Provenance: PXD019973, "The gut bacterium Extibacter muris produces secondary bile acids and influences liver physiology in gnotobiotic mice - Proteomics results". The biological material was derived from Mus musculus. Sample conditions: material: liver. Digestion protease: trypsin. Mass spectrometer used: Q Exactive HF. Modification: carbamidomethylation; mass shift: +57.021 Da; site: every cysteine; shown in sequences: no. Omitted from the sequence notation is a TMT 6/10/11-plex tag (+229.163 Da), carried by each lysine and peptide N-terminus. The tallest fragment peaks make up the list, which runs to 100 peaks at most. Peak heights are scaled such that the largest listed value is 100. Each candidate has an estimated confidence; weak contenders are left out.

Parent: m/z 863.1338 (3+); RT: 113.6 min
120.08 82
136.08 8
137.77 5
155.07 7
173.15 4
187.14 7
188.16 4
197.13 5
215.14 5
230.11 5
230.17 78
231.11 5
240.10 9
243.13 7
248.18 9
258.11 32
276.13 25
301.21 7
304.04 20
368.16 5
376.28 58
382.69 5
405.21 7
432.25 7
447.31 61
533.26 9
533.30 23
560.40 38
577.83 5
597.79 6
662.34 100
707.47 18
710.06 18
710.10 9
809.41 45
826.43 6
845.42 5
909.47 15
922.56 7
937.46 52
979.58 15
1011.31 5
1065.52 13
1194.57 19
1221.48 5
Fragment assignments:
m/z 376.28: y(1)
m/z 447.31: y(2)
m/z 560.40: y(3)
m/z 707.47: y(4)
m/z 922.56: y(6)
m/z 979.58: y(7)
m/z 301.21: b(1)
m/z 432.25: b(2)
m/z 533.30: b(3)
m/z 662.34: b(4)
m/z 809.41: b(5)
m/z 937.46: b(6)
m/z 1065.52: b(7)
m/z 1194.57: b(8)
m/z 909.47: a(6)
m/z 187.14: TL-CO internal
m/z 197.13: TL-H2O internal
m/z 215.14: TL internal
m/z 230.11: QE-CO internal
m/z 240.10: QE-H2O internal
m/z 243.13: EL internal
m/z 258.11: QE internal
m/z 276.13: FQ internal
m/z 120.08: immonium F
m/z 230.17: intact tag
Match: AMTEFQQELSTLGSQFLAK
P(correct): 0.99
Runners-up: none in contention
Mods: only the fixed ones
Chemical formula: C110[13C]8H189N25[15N]2O35S
Calculated mass: 2586.3769 Da
Mass error: +1.0 ppm
Source protein: Alpha-hemoglobin-stabilizing protein (Ahsp, Q9CY02)
Species: Mus musculus
Order not shown by the fragments: L9-L12, S14-Q15